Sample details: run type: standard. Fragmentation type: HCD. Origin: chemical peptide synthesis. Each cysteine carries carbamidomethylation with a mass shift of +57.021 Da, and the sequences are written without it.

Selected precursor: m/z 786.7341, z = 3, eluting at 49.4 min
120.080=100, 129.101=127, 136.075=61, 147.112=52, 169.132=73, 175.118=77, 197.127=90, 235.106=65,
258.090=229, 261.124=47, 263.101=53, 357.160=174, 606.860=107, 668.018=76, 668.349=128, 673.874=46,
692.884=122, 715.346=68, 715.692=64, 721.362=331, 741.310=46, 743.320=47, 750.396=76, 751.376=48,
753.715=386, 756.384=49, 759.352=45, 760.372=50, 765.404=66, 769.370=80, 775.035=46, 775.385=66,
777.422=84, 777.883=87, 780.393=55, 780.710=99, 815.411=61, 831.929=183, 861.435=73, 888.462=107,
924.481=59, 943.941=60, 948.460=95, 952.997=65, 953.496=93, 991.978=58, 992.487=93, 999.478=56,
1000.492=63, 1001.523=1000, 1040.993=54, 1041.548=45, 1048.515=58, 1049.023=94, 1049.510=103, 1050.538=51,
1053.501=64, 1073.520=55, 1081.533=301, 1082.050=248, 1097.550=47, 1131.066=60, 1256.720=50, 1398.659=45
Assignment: VPCPEIYDGDWLLAREVAVR
ID confidence: 0.90
PTMs: only the fixed ones
Elemental formula: C106H164N28O31S
Cleavages seen: 9 of 19
Order not fixed by the main ion series: V1-P2, G9-D10, W11-V19
Peak labels:
m/z 136.08: immonium Y
m/z 169.13: a2
m/z 175.12: y1
m/z 197.13: b2
m/z 357.16: b3
m/z 606.86: y10++
m/z 668.02: y17+++
m/z 668.35: y17+++ iso1
m/z 692.88: y12++
m/z 721.36: y18+++
m/z 750.40: y13++
m/z 831.93: y14++
m/z 888.46: y15++
m/z 953.00: y16++
m/z 953.50: y16++ iso1
m/z 1001.52: y17++
m/z 1081.53: y18++